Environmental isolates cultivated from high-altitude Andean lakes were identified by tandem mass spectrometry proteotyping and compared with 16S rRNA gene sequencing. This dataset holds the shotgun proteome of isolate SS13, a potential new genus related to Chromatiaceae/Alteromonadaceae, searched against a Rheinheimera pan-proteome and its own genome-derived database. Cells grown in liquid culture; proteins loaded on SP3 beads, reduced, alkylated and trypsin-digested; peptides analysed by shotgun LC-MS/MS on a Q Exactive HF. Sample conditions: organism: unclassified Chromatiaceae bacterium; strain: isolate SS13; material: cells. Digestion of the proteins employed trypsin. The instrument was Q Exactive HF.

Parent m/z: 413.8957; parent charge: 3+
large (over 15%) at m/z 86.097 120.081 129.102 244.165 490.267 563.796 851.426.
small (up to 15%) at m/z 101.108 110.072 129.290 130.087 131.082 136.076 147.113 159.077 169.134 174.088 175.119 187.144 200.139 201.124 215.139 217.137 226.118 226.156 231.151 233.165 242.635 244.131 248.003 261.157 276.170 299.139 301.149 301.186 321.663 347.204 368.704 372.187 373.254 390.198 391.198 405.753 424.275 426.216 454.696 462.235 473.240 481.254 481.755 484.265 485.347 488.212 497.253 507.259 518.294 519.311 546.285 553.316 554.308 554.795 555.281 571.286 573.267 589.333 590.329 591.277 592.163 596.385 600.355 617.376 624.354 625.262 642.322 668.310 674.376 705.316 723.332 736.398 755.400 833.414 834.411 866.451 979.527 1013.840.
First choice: IFKDFAKENK - probable, 90% or LFKDFAKENK - unlikely, 5%
The I/L forms fit the peaks equally well.
Formula: C58H90N14O16
Precursor error: -0.5 ppm
Order not shown by the fragments: none
Peak identities, taking the likeliest candidate: 86.097 = imm(L/I) | 101.108 = imm(K) | 120.081 = imm(F) | 129.102 = y1-H2O | 130.087 = y1-NH3 | 131.082 = y2 2+ | 147.113 = y1 | 200.139 = int AK | 233.165 = a2 | 244.131 = y2-NH3 | 261.157 = b2 | 276.170 = int FK | 368.704 = y6 2+ | 372.187 = y3-H2O | 390.198 = y3 | 391.198 = int FKD | 426.216 = y7 2+ | 462.235 = int KDFA | 481.755 = b8-NH3 2+ | 490.267 = b8 2+ | 518.294 = y4 | 554.795 = y9-H2O 2+ | 555.281 = y9-NH3 2+ | 563.796 = y9 2+ | 589.333 = y5 | 736.398 = y6 | 833.414 = y7-H2O | 851.426 = y7 | 979.527 = b8
Likely interfering peptide: ARVEDALHATR (3+), giving 175.119 = y1 | 347.204 = y3 | 484.265 = y4 | 571.286 = b5 | 642.322 = b6